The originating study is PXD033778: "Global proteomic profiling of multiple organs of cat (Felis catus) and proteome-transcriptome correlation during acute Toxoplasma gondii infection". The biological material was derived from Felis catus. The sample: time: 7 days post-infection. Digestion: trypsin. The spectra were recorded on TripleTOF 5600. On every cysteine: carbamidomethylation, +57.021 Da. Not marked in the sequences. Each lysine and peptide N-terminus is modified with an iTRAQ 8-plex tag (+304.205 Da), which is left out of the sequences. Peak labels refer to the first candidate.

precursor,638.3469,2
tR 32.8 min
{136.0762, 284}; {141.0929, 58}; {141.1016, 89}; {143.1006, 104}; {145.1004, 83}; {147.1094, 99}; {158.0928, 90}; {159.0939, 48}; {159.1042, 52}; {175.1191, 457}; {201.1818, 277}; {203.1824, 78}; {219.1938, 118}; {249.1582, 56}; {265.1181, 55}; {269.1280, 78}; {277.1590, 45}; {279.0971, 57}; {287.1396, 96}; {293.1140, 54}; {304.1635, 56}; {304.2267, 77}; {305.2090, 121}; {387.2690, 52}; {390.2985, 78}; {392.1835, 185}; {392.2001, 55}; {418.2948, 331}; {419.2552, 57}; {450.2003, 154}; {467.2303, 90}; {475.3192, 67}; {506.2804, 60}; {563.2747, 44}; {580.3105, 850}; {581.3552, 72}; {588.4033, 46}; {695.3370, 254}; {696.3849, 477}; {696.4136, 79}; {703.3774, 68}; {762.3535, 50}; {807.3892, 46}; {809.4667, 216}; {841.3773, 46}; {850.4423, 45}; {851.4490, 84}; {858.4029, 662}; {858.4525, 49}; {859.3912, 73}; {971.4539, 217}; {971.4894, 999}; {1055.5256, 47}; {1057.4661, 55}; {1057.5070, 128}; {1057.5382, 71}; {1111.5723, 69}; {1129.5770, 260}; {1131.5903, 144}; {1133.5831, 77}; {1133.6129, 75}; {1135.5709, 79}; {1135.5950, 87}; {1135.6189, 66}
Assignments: 175.1191 y1; 304.1635 y2; 467.2303 y3; 580.3105 y4; 695.3370 y5; 858.4029 y6; 418.2948 b1; 581.3552 b2; 696.3849 b3; 809.4667 b4; 158.0928 y1-NH3; 287.1396 y2-NH3; 450.2003 y3-NH3; 563.2747 y4-NH3; 841.3773 y6-NH3; 390.2985 a1; 265.1181 YE-CO internal; 279.0971 YD internal; 293.1140 YE internal; 392.1835 YDL internal; 136.0762 Y immonium
Peptide candidates:
1. IYDLYER	firm, 99%
Matched intensity: 50%
Backbone bonds with an ion: 6 of 6
Taxon: Felis catus
Measured neutral mass: 1274.679 Da
Residues whose order the peaks leave open: none